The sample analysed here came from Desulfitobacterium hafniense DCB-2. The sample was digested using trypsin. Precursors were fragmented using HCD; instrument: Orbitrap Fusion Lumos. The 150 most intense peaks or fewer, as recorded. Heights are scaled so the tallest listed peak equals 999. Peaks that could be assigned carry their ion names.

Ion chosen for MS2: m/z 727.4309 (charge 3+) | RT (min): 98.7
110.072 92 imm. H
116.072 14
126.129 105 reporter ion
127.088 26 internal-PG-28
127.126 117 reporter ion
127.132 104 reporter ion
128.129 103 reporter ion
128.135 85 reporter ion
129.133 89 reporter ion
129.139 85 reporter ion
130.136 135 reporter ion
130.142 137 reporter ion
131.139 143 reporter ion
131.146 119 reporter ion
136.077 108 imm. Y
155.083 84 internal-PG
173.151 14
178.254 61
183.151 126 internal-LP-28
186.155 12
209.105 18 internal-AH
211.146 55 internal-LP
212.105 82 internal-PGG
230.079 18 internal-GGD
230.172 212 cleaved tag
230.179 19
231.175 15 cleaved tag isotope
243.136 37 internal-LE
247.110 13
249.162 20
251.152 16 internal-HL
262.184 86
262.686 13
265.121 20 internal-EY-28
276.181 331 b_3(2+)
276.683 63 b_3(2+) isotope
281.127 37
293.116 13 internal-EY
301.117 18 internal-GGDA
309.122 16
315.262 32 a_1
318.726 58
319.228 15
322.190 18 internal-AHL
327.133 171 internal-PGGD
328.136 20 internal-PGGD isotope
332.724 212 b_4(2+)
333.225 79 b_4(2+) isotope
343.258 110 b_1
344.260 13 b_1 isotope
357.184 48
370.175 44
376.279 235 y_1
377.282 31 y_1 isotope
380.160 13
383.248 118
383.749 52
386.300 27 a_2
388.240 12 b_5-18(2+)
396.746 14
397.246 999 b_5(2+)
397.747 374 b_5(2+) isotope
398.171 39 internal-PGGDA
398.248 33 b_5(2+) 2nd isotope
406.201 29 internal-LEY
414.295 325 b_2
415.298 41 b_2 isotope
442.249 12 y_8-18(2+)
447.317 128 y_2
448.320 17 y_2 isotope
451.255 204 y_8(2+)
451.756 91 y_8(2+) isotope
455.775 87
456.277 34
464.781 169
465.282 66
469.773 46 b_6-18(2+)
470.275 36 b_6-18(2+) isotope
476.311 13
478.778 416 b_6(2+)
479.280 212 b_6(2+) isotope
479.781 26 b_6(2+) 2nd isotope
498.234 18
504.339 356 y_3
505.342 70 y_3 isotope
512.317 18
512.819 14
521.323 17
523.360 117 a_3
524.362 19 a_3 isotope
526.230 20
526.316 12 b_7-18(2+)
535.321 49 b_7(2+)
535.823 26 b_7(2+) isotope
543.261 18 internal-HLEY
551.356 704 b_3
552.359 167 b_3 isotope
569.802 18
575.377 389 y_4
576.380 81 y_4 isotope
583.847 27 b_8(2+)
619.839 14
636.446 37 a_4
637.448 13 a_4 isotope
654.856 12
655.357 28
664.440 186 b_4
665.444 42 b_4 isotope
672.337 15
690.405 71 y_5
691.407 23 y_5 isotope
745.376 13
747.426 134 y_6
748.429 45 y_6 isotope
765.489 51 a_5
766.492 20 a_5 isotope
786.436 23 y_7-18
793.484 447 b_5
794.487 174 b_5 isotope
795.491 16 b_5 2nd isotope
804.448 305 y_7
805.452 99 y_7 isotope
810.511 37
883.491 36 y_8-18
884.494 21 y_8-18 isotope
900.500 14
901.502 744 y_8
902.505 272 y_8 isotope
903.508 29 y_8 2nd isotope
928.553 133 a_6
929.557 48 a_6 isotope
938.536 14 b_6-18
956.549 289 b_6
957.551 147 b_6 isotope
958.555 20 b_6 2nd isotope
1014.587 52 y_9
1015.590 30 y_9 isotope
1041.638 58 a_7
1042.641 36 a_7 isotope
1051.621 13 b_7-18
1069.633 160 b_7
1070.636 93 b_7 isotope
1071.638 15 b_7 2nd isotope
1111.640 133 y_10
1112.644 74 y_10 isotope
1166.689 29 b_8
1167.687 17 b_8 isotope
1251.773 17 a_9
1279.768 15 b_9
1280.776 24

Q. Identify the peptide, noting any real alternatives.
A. (+229.16)-LAHLEYLPLPGGDAGAK(+229.16)
Reliability: firm, 99%
Alternative assignments: none in contention

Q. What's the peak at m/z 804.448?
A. That peak, m/z 804.448, is y_7: the last 7 residues (GGDAGAK), charge 1+.

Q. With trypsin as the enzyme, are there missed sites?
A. No, none.

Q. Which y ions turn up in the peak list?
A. y1, y2, y3, y4, y5, y6, y7, y8, y9 and y10.

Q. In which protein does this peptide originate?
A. Carbamoyltransferase (Dhaf_3636, B8FQW6), residues 528 to 544.